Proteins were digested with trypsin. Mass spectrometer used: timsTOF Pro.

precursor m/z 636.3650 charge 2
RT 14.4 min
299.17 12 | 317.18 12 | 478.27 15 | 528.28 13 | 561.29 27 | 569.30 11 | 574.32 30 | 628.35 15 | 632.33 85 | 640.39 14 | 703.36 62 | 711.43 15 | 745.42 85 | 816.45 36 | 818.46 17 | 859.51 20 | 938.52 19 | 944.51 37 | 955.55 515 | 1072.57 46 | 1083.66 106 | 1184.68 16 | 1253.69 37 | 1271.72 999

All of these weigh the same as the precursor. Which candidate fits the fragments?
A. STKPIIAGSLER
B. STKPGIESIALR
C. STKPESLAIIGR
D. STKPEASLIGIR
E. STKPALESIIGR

A = STKPIIAGSLER. b and y ions matched: 9 for A, 5 for B, 5 for C, 5 for D and 5 for E.

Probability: 99%
Peak annotations:
299.17 b3-18
317.18 b3
478.27 y9^2
561.29 y5
632.33 y6
640.39 b6
711.43 b7
745.42 y7
938.52 y9-17
955.55 y9
1083.66 y10
1184.68 y11
1271.72 parent